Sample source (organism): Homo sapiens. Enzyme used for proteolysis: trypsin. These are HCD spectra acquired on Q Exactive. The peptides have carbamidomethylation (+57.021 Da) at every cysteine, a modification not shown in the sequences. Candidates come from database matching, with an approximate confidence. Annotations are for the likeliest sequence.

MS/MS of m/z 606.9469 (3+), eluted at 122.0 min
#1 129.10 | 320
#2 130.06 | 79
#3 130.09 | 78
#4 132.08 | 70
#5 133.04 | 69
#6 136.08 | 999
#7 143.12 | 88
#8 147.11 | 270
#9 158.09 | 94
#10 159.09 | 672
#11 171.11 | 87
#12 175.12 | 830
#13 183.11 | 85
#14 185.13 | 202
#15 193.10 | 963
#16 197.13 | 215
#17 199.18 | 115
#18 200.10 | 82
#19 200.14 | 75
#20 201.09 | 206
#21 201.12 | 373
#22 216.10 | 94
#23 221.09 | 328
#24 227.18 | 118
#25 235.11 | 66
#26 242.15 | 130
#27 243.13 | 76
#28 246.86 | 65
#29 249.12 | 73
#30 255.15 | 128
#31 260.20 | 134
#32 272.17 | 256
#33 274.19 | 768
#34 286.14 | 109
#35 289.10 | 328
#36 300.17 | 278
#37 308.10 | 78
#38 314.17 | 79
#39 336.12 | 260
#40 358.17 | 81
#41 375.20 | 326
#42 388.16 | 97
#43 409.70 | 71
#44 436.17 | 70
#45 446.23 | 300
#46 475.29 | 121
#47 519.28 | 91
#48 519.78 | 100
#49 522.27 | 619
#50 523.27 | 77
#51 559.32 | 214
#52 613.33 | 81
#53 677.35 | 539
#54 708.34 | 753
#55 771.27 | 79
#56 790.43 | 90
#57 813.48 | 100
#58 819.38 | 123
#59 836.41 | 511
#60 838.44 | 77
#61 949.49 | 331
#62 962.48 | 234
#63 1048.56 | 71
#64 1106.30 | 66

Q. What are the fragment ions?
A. 133.04 immonium C(cam), 136.08 immonium Y, 158.09 y1-NH3, 159.09 immonium W, 175.12 y1, 193.10 a2, 201.09 internal AE, 221.09 b2, 242.15 internal LQ, 289.10 internal CQ, 308.10 internal FC, 336.12 b3, 358.17 y3-NH3, 375.20 y3, 388.16 internal CQV, 409.70 y6-H2O^2, 436.17 internal FCQ, 522.27 y4, 708.34 y5, 771.27 b6, 819.38 y6-NH3, 836.41 y6, 949.49 y7, 1048.56 y8

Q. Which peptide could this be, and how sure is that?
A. GYDFCQVLQWFAER
Chance of being right: 99%

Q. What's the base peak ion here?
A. That peak, m/z 136.08, is immonium Y: the immonium ion of tyrosine.

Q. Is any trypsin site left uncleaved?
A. No.

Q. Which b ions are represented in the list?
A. b2, b3 and b6.

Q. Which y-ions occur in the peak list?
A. y1, y3, y4, y5, y6, y7 and y8.